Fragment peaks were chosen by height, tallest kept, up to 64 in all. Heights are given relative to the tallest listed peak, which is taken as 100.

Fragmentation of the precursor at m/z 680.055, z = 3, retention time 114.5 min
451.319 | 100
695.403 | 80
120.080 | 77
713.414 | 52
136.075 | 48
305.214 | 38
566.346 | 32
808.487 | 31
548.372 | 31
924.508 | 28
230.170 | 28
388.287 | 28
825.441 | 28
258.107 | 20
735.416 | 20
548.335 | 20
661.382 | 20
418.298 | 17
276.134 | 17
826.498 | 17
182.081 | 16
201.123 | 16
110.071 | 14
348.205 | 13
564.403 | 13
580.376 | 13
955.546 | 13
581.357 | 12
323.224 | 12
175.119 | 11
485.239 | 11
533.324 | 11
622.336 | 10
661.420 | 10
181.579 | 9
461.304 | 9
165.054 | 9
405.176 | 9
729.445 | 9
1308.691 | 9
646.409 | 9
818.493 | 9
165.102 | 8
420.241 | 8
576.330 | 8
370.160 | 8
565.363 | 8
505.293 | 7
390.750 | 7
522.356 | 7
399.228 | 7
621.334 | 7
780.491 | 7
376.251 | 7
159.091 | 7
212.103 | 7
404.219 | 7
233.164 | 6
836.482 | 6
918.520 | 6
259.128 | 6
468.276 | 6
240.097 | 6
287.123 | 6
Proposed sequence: FK[TMTpro]DIFQEIFDK[TMTpro]
Match confidence: very strong, 99%
Modified residues: a TMTpro tag on K2 and a TMTpro tag on K11; Chemical formula: C85[13C]14H150N16[15N]4O25; Theoretical neutral mass: 2037.1432 Da; Matched intensity: 49%; Bond coverage: 8 of 10; Taxon: Mus musculus; Order not fixed by the main ion series: F1-K2, Q6-E7
Fragment matches:
  120.080 Imm-F
  240.097 int. QE-H2O
  258.107 int. QE
  276.134 int. FQ
  305.214 tag ion
  348.205 b3^2
  405.176 int. FQE
  451.319 y1
  548.335 y2-H2O
  566.346 y2
  580.376 b2
  661.420 int. K[TMTpro]DI
  695.403 b3
  713.414 y3
  780.491 a4
  808.487 b4
  826.498 y4
  955.546 b5

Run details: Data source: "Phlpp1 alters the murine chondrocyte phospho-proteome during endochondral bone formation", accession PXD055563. Taxonomy: Mus musculus. The sample: material: chondrocytes; extract: total protein (unenriched); fraction: 02. Proteolytic enzyme: trypsin. The experiment used Orbitrap Fusion Lumos as its mass spectrometer.